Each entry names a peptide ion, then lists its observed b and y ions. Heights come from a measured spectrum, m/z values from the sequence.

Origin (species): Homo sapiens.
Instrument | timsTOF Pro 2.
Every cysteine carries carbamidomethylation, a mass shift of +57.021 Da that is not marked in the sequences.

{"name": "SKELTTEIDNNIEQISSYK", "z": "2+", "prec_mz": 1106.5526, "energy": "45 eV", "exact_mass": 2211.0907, "moz": [902.4829, 1487.7224, 1017.5099, 725.3828, 458.2609, 1615.7810, 1310.6223, 789.3989, 854.4254, 1653.7966, 310.1761, 559.3086, 1552.7489, 484.2402, 597.3243], "intensity": [1000, 970, 773, 758, 727, 697, 636, 455, 364, 364, 348, 348, 318, 167, 151], "ann": ["b(8)", "b(13)", "b(9)", "y(6)", "b(4)", "b(14)", "y(11)", "b(7)", "y(7)", "y(14)", "y(2)", "b(5)", "y(13)", "y(4)", "y(5)"]}

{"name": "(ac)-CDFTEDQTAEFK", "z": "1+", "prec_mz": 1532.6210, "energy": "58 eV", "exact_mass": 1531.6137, "moz": [1068.4844, 1039.3673, 566.1915, 1215.5529, 318.0754, 1330.5797, 723.3672, 1239.4470, 695.2341, 1386.5154], "intensity": [1000, 828, 638, 535, 517, 517, 431, 414, 172, 172], "ann": ["y(9)", "b(8)", "b(4)", "y(10)", "b(2)", "y(11)", "y(6)", "b(10)", "b(5)", "b(11)"]}

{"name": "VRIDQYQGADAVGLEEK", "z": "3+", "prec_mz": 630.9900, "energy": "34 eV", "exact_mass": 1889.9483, "moz": [612.3464, 575.3035, 484.2878, 388.2085, 745.4091, 573.7805, 1116.5531, 369.2609, 306.6768, 1217.5909, 860.4360, 775.4097, 988.4946, 276.1554, 931.4731, 674.3719, 960.4897, 903.4683, 1031.5269], "intensity": [1000, 733, 649, 489, 412, 382, 382, 282, 260, 237, 221, 214, 198, 176, 168, 84, 84, 76, 76], "ann": ["b(5)", "y(5)", "b(4)", "b(6)²⁺", "y(7)", "b(10)²⁺", "y(11)", "b(3)", "b(5)²⁺", "b(11)", "y(8)", "b(6)", "y(10)", "y(2)", "y(9)", "y(6)", "b(8)", "b(7)", "b(9)"]}

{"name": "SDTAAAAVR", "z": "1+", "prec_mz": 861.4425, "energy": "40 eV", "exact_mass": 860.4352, "moz": [375.1510, 659.3835, 687.3308, 588.2624, 345.2245, 487.2987, 517.2253, 416.2616], "intensity": [1000, 924, 641, 630, 554, 293, 239, 130], "ann": ["b(4)", "y(7)", "b(8)", "b(7)", "y(3)", "y(5)", "b(6)", "y(4)"]}

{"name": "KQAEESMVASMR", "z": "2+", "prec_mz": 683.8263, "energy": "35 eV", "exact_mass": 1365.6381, "moz": [781.3695, 586.2831, 910.4121, 257.1608, 1039.4547], "intensity": [1000, 587, 500, 478, 239], "ann": ["y(7)", "b(5)", "y(8)", "b(2)", "y(9)"]}

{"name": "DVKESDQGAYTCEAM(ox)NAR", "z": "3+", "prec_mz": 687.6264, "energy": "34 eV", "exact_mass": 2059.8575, "moz": [707.3141, 507.2344, 968.3925, 401.6825, 1131.4558, 578.2715, 867.3447, 930.4163], "intensity": [1000, 947, 776, 684, 684, 579, 382, 355], "ann": ["y(6)", "y(4)", "y(8)", "b(7)²⁺", "y(9)", "y(5)", "y(7)", "b(9)"]}

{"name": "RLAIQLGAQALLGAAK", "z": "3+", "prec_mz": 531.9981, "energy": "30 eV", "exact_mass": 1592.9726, "moz": [582.3722, 572.3766, 291.6897, 289.1870, 346.2085, 454.3136, 341.2296, 376.7425, 752.4777, 899.5309, 695.4563, 459.2926, 643.4138, 719.4431, 1135.6946, 823.5148, 842.5095, 771.4723, 1012.6149], "intensity": [1000, 955, 898, 807, 795, 739, 670, 659, 625, 614, 534, 455, 432, 307, 295, 284, 239, 136, 125], "ann": ["b(5)", "y(6)", "b(5)²⁺", "y(3)", "y(4)", "b(4)", "b(3)", "b(7)²⁺", "b(7)", "y(10)", "b(6)", "y(5)", "y(7)", "y(15)²⁺", "b(11)", "b(8)", "y(9)", "y(8)", "y(11)"]}

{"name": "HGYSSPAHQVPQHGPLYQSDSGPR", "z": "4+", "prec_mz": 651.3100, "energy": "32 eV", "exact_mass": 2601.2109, "moz": [560.2751, 618.2842, 1022.4902, 746.3428, 581.2755, 532.7490, 419.1855, 531.2521, 645.3047, 588.7858, 657.3153, 1176.5643, 700.3049, 1313.6233, 769.8710, 909.4061, 742.3449, 1289.6022, 483.2148, 416.2252, 790.8713, 532.2150, 1036.0088, 1064.4908, 1119.5430], "intensity": [1000, 980, 902, 853, 579, 569, 559, 549, 549, 529, 520, 412, 392, 382, 353, 294, 265, 255, 235, 196, 108, 98, 98, 98, 98], "ann": ["y(10)²⁺", "y(6)", "y(9)", "y(7)", "b(11)²⁺", "b(10)²⁺", "b(8)²⁺", "y(5)", "b(12)²⁺", "y(11)²⁺", "y(12)²⁺", "y(11)", "b(7)", "y(12)", "y(14)²⁺", "y(8)", "b(14)²⁺", "b(12)", "b(9)²⁺", "y(4)", "b(15)²⁺", "b(5)", "y(19)²⁺", "b(10)", "y(10)"]}

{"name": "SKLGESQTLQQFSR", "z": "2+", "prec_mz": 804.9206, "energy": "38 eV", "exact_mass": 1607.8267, "moz": [1393.7070, 944.5048, 1280.6229, 665.3365, 602.3144, 778.4206, 537.2780, 730.3730, 879.4683, 262.1510, 386.2398, 515.2824, 329.2183, 1200.6219, 831.4207, 409.2194, 1434.7223, 1347.6903, 1007.5269, 1094.5590, 1223.6014], "intensity": [1000, 844, 807, 798, 688, 688, 587, 560, 523, 514, 486, 477, 459, 431, 413, 404, 385, 220, 183, 183, 92], "ann": ["y(12)", "b(9)", "y(11)", "y(5)", "b(6)", "y(6)", "y(4)", "b(7)", "y(7)", "y(2)", "b(4)", "b(5)", "b(3)", "b(11)", "b(8)", "y(3)", "b(13)", "b(12)", "y(8)", "y(9)", "y(10)"]}

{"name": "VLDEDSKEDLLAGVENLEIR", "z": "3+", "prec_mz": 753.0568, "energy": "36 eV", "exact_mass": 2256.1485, "moz": [500.7747, 644.3726, 1144.5369, 773.4152, 1079.5474, 807.3989, 872.4836, 328.1867, 1385.6794, 516.2300, 457.2293, 843.4570, 572.7720, 920.9623, 1023.0053, 1031.4528, 417.2456, 929.5051, 1113.6262, 1000.5422, 1341.7373, 664.8326, 213.1598, 557.3168, 530.3297, 572.2562, 1257.6208, 288.2030, 629.3141], "intensity": [1000, 878, 878, 811, 797, 729, 648, 622, 608, 595, 541, 527, 500, 500, 473, 459, 392, 338, 338, 311, 284, 189, 176, 162, 149, 149, 149, 135, 135], "ann": ["y(9)²⁺", "y(5)", "b(10)", "y(6)", "y(19)²⁺", "b(15)²⁺", "y(7)", "b(3)", "b(13)", "b(9)²⁺", "b(4)", "y(15)²⁺", "b(10)²⁺", "b(17)²⁺", "y(18)²⁺", "b(9)", "y(3)", "y(8)", "y(10)", "y(9)", "y(12)", "b(12)²⁺", "b(2)", "y(10)²⁺", "y(4)", "b(5)", "b(11)", "y(2)", "b(11)²⁺"]}

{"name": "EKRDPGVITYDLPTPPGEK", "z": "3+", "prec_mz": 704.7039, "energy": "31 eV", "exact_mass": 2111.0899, "moz": [498.7773, 694.3644, 527.2824, 391.7114, 529.2729, 1159.6106, 725.3828, 363.1951, 637.8224, 448.2534, 580.3090, 1116.5571, 1217.6049, 953.4938, 895.4996, 927.9835, 782.4155, 628.3301, 430.2296, 838.4669, 1387.7216], "intensity": [1000, 985, 808, 570, 504, 489, 452, 437, 437, 400, 378, 341, 274, 200, 185, 185, 178, 163, 81, 81, 81], "ann": ["b(9)²⁺", "b(12)²⁺", "y(5)", "b(7)²⁺", "b(4)", "b(10)", "y(7)", "y(7)²⁺", "b(11)²⁺", "b(8)²⁺", "b(10)²⁺", "y(10)", "y(11)", "y(9)", "b(8)", "y(17)²⁺", "b(7)", "y(6)", "y(4)", "y(8)", "b(12)"]}

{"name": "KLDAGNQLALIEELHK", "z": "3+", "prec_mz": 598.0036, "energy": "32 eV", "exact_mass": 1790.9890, "moz": [727.3734, 655.3409, 243.1396, 768.4250, 526.2984, 284.1717, 428.2504, 952.5462, 357.2133, 300.1610, 599.3148, 485.2718, 840.4574, 328.1741, 881.5091, 397.2558, 718.3988, 364.1903, 911.4945, 654.3695, 384.7162, 533.3188, 1193.6888, 441.2582, 1065.6302, 1024.5786, 823.4490], "intensity": [1000, 487, 440, 436, 410, 376, 342, 299, 295, 286, 282, 278, 273, 239, 231, 209, 179, 167, 158, 150, 145, 120, 103, 94, 85, 47, 43], "ann": ["b(7)", "y(5)", "b(5)²⁺", "y(6)", "y(4)", "y(2)", "b(4)", "y(8)", "b(3)", "b(6)²⁺", "b(6)", "b(5)", "b(8)", "y(5)²⁺", "y(7)", "y(3)", "y(13)²⁺", "b(7)²⁺", "b(9)", "y(11)²⁺", "y(6)²⁺", "y(9)²⁺", "y(10)", "y(7)²⁺", "y(9)", "b(10)", "b(15)²⁺"]}

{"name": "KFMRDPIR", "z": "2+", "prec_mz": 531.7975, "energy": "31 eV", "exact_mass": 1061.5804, "moz": [678.3392, 385.2558, 775.3920, 500.2827, 888.4760, 563.3123, 787.4243], "intensity": [1000, 316, 223, 200, 153, 135, 47], "ann": ["b(5)", "y(3)", "b(6)", "y(4)", "b(7)", "b(4)", "y(6)"]}